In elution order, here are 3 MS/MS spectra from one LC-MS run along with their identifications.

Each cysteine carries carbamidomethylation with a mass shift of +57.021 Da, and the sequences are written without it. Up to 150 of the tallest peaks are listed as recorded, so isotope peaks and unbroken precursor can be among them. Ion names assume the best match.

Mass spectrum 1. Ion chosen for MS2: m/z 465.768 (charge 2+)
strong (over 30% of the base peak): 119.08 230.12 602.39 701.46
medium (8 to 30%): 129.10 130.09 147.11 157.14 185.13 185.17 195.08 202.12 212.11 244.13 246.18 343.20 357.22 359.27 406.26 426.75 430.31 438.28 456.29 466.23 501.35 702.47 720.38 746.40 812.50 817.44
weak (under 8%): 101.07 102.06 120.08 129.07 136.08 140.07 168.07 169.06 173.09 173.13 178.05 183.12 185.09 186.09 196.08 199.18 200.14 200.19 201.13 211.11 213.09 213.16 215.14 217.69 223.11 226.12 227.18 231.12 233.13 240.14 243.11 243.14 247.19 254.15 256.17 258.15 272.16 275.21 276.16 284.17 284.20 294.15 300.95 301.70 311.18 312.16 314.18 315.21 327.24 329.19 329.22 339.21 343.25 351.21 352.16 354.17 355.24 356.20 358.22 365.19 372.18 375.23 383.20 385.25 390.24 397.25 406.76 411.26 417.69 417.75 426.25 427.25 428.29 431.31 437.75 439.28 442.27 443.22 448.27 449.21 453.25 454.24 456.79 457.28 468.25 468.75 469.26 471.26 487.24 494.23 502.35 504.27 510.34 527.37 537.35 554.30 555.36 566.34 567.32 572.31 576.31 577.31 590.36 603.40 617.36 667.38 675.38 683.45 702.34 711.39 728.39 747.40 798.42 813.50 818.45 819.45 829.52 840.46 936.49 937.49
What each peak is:
y1 +K: 147.11
y2 +E: 276.16
y3 +V: 375.23
y4 +E: 504.27
y5 +I: 617.36
y6 +E: 746.40
y7 +A: 817.44
b2 +LA: 185.13
b3 +E: 314.18
y1-H2O: 129.10
y1-NH3: 130.09
y2-H2O: 258.15
y3-H2O: 357.22
y6-H2O: 728.39
y6-NH3^2+: 365.19
a2: 157.14
immonium E: 102.06
y3-H2O iso1: 358.22
y6 iso1: 747.40
Candidate: LAEIEVEK (confidence 90%)
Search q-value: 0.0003
From protein: Chromosome partition protein Smc (smc, A0AAW9JV18)
Looks chimeric with: TQVTAALVK [z=2] - b2 230.12, y2 246.18, b3 329.19, y3 359.27, y4 430.31, y5 501.35, b6 572.31, y6 602.39, y7 701.46, y8 829.52

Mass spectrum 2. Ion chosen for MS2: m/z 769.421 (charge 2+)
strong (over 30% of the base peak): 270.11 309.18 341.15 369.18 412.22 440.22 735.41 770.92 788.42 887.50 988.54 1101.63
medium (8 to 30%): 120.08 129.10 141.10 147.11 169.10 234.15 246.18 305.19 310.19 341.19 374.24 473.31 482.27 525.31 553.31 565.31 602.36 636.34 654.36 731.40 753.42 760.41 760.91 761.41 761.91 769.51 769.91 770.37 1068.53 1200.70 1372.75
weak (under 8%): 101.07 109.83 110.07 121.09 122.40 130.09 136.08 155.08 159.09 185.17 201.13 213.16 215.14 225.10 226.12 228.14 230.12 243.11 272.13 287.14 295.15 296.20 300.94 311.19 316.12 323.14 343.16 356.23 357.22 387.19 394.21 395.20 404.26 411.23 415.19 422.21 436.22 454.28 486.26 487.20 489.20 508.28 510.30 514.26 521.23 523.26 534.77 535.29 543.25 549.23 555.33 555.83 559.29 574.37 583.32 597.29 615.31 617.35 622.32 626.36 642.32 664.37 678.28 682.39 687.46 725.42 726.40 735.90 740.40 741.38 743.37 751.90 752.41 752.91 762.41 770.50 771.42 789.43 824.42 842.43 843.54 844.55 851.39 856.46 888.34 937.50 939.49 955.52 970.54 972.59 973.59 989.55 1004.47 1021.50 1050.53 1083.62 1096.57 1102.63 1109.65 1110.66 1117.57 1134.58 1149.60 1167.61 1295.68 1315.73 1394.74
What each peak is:
y1 +K: 147.11
y2 +S: 234.15
y3 +A: 305.19
y4 +V: 404.26
y6 +GI: 574.37
y7 +L: 687.46
y9 +GV: 843.54
y10 +E: 972.59
y11 +H: 1109.65
y11^2+: 555.33
b2 +QN: 243.11
b7: 851.39
b9 +LG: 1021.50
b10 +I: 1134.58
y1-H2O: 129.10
y1-NH3: 130.09
b2-H2O: 225.10
b4-NH3: 549.23
b5-NH3: 678.28
b9-NH3: 1004.47
b10-NH3: 1117.57
b10-NH3^2+: 559.29
a1: 101.07
p-H2O^2+: 760.41
p-NH3^2+: 760.91
immonium H: 110.07
immonium W: 159.09
y11^2+ iso1: 555.83
p-NH3^2+ iso1: 761.41
p-NH3^2+ iso2: 761.91
p-NH3^2+ iso3: 762.41
y9 iso1: 844.55
y10 iso1: 973.59
y11 iso1: 1110.66
Candidate: QNWHEGVLGIVASK (confidence 90%)
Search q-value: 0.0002
From protein: Single-stranded-DNA-specific exonuclease RecJ (recJ, A0AAW9JRD0)

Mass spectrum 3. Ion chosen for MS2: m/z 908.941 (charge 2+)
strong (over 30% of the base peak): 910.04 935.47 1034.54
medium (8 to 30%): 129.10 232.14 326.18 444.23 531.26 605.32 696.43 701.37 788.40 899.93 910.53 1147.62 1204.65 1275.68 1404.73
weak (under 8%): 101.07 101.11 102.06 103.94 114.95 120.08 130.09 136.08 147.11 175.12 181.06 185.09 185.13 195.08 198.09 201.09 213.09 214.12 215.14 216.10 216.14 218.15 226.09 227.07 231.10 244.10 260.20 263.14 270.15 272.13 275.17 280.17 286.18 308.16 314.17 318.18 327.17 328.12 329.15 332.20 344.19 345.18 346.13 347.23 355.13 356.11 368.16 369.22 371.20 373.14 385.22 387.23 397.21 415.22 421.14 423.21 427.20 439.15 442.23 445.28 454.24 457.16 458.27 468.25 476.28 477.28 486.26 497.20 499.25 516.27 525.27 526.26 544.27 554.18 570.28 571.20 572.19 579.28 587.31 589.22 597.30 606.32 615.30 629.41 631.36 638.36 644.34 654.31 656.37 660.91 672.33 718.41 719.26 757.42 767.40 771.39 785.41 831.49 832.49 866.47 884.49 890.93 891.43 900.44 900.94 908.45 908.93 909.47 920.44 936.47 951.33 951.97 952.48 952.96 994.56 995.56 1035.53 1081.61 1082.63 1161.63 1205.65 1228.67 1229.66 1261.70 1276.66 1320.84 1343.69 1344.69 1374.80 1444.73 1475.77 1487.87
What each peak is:
y2 +KI: 260.20
y3 +S: 347.23
y4 +E: 476.28
y5 +E: 605.32
y6 +I: 718.41
y7 +L: 831.49
y8 +Y: 994.56
y10 +FS: 1228.67
y11 +D: 1343.69
y12 +T: 1444.73
b2 +QD: 244.10
b3 +E: 373.14
b5 +TD: 589.22
y4-H2O: 458.27
y5-H2O: 587.31
b2-H2O: 226.09
b2-NH3: 227.07
b3-H2O: 355.13
b3-NH3: 356.11
b4-NH3: 457.16
b5-H2O: 571.20
b5-NH3: 572.19
b6-NH3: 719.26
a1: 101.07
a2: 216.10
p-H2O^2+: 899.93
p^2+: 908.93
internal-ESK-H2O: 327.17
internal-DET-H2O: 328.12
internal-ESK: 345.18
internal-DET: 346.13
internal-SYLI: 477.28
immonium E: 102.06
immonium F: 120.08
immonium Y: 136.08
y5 iso1: 606.32
y7 iso1: 832.49
p-H2O^2+ iso1: 900.44
p-H2O^2+ iso2: 900.94
y8 iso1: 995.56
y10 iso1: 1229.66
y11 iso1: 1344.69
Candidate: QDETDFSYLIEESKI (confidence 99%)
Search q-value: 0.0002
From protein: tRNA 5-hydroxyuridine methyltransferase (trmR, A0AAW9JVG7)

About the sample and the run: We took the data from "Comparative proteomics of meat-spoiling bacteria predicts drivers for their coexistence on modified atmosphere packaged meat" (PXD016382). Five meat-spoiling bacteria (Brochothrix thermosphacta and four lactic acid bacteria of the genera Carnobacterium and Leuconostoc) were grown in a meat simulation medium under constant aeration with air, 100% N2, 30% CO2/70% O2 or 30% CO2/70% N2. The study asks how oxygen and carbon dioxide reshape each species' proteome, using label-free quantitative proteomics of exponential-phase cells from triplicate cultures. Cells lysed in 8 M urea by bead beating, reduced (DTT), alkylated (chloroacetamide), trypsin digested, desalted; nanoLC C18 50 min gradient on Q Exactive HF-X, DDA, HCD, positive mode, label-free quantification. Experimental condition: material: bacterial cells; medium: meat simulation medium; time: exponential growth phase. The proteins had been digested by trypsin. Fragmentation: HCD; instrument: Q Exactive HF-X.